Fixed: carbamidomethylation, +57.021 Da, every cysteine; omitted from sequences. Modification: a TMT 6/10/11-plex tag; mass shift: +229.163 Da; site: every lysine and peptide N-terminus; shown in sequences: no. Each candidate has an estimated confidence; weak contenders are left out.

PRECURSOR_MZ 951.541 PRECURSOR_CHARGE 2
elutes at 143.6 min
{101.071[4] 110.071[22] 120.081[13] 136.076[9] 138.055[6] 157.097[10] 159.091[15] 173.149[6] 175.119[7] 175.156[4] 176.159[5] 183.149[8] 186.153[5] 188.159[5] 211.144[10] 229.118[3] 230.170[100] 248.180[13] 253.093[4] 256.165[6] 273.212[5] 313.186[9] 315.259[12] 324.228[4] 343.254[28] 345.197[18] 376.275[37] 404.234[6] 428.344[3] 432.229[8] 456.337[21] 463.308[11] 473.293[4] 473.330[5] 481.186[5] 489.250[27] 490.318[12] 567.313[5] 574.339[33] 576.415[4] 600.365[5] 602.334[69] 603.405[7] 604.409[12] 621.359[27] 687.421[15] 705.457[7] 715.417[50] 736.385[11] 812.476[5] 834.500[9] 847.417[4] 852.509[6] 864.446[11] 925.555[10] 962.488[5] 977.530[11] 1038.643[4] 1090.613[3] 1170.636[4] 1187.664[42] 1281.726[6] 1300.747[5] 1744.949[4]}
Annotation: 376.275 [y1]; 490.318 [y2]; 621.359 [y3]; 736.385 [y4]; 864.446 [y5]; 977.530 [y6]; 1090.613 [y7]; 1187.664 [y8]; 1300.747 [y9]; 345.197 [b1]; 432.229 [b2]; 489.250 [b3]; 602.334 [b4]; 715.417 [b5]; 812.476 [b6]; 925.555 [b7]; 1038.643 [b8]; 1281.726 [b10]; 473.293 [y2-NH3]; 847.417 [y5-NH3]; 1170.636 [y8-NH3]; 404.234 [a2]; 574.339 [a4]; 687.421 [a5]; 183.149 [internal-LP-CO]; 211.144 [internal-LP]; 324.228 [internal-LLP]; 567.313 [internal-PLLQD]; 101.071 [immonium Q]; 230.170 [whole tag]
Peptide call: DSGLLPLLQDMNK (confident, 99%)
Modifications: only the fixed ones; Calculated mass: 1901.0698 Da; Bond coverage: 12 of 12; Source protein: SHC-transforming protein 1 (Shc1, P98083); Protein positions: 101-113; Order not shown by the fragments: none

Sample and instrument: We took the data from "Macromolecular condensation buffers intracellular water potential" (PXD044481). The sample derives from Mus musculus. Primary mouse lung fibroblasts were adapted for two weeks to different temperatures and medium osmolarities to study proteome and phosphoproteome adaptation to changes in water potential. Ten samples (five conditions in duplicate) were TMT-labelled, pooled and fractionated. Protease: trypsin. Acquisition: HCD on Q Exactive.